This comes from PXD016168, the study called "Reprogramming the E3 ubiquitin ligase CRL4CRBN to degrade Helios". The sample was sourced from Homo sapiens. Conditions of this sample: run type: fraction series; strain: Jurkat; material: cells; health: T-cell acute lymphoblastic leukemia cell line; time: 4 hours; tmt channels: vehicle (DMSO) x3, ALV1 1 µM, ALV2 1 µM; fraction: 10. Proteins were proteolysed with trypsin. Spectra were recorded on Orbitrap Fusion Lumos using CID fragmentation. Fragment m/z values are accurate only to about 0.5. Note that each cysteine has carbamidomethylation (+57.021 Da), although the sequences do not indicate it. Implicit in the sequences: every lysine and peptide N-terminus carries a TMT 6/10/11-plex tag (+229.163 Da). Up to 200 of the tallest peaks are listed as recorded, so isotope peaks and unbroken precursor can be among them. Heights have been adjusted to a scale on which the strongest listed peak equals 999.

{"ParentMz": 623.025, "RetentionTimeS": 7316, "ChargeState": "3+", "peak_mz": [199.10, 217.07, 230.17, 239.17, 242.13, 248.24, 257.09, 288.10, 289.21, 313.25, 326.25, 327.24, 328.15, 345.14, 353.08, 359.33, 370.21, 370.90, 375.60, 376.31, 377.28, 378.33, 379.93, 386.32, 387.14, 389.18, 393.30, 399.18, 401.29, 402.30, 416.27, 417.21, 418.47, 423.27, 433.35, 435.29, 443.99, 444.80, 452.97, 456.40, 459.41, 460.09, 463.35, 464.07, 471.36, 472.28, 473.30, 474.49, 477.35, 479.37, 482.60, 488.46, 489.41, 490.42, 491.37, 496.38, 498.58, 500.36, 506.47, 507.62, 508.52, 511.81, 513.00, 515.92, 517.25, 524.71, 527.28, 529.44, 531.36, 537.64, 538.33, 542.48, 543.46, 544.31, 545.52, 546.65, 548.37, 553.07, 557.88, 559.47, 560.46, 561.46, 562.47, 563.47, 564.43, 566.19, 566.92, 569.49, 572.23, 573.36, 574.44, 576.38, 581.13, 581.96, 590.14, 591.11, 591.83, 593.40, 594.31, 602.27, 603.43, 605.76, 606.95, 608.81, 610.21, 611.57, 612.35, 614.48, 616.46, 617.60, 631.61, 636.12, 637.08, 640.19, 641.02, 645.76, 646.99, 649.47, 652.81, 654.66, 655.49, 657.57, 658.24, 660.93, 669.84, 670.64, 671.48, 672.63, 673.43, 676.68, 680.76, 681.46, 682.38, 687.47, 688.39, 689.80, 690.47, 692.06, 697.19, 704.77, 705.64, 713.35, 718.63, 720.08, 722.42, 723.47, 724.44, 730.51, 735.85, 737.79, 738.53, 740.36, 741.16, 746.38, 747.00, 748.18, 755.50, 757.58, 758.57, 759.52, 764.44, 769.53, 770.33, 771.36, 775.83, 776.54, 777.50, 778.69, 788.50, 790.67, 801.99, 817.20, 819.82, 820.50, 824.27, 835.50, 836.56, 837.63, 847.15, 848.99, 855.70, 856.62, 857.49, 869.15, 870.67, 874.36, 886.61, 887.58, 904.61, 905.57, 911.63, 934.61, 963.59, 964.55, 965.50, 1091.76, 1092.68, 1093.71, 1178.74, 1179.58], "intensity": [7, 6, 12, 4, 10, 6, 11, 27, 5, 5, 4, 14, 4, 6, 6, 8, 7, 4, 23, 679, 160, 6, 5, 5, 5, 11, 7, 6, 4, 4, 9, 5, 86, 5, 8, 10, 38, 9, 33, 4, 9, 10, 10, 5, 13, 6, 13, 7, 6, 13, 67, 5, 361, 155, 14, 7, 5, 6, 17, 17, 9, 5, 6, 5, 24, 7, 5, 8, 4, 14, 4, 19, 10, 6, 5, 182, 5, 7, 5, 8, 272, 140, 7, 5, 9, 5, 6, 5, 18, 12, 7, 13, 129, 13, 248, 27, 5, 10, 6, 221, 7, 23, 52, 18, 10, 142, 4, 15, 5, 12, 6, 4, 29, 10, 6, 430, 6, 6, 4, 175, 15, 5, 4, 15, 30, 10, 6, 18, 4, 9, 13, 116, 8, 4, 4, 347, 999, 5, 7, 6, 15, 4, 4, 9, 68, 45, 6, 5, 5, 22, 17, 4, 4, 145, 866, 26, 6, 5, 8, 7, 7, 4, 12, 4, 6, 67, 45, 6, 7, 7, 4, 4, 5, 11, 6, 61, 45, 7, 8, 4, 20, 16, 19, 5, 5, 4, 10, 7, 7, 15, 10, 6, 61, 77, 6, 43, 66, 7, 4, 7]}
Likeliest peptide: YLSELQQSEALK
How sure: 0.99
Other possibilities: none found
Calculated mass: 1866.0504 Da; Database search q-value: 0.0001; Protein: Centrosomal protein of 128 kDa (CEP128, Q6ZU80); Residues: 461-472; Taxon: Homo sapiens; Observed mass: 1866.053 Da; Residues whose order the peaks leave open: Y1-L2, S3-E4
Labelled peaks:
- y1 +K, 376.31
- y2 +L, 489.41
- y3 +A, 560.46
- y5 +SE, 776.54
- y6²⁺ +Q, 452.97
- y10²⁺, 681.46
- b4, 722.42
- b5 +L, 835.50
- b5²⁺, 418.47
- b6 +Q, 963.59
- b6²⁺, 482.60
- b7 +Q, 1091.76
- b7²⁺, 546.65
- b8²⁺ +S, 590.14
- b9²⁺ +E, 654.66
- b10²⁺ +A, 689.80
- b11²⁺ +L, 746.38
- y6-H2O²⁺, 443.99
- b8-H2O²⁺, 581.13
- b9-H2O²⁺, 645.76
- y1 M+1, 377.28
- y2 M+1, 490.42